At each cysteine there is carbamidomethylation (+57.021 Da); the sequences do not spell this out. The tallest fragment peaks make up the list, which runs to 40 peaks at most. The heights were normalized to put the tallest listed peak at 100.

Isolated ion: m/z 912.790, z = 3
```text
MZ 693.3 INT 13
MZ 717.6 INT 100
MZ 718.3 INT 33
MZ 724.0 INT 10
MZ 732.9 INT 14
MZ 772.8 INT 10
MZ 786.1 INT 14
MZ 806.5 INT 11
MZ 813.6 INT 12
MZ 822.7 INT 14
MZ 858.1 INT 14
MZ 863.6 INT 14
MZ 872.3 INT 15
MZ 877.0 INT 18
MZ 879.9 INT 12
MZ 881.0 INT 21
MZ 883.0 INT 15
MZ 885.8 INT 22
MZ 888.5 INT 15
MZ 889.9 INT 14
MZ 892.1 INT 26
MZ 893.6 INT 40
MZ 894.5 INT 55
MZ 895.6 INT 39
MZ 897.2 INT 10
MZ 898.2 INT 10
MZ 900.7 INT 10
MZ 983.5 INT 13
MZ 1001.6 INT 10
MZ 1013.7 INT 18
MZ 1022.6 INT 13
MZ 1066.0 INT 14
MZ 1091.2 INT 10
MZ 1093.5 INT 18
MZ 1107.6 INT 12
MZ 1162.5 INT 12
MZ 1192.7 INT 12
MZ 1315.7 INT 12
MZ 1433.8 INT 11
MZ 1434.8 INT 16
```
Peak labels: {"y7": 693.3, "b14++": 772.8, "b15-H2O++": 813.6, "b15++": 822.7, "b16++": 858.1, "y9": 893.6, "b19-H2O++": 1013.7, "y10": 1022.6, "b20++": 1066.0, "y11": 1093.5, "b10": 1162.5, "y12": 1192.7}
Candidate peptides:
- RYEIVTGITEPEGVVAETVSDSADAK (0.90)
Formula: C117H190N30O45
Calculated mass: 2735.3501 Da
Share of listed intensity explained: 25%
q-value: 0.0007
Species: Ceratopteris richardii
Residues whose order the peaks leave open: R1-E10, P11-V14, T18-V19, D21-K26

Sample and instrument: The biological material was derived from Ceratopteris richardii. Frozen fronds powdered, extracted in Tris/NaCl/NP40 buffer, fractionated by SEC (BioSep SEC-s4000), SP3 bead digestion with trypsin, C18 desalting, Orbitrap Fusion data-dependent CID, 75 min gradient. Conditions of this sample: run type: fraction series; material: frond extract; extract: native extract, size exclusion chromatography. The protease used was trypsin. MS used: Orbitrap Fusion. Expect fragment mass errors of up to 0.5 m/z.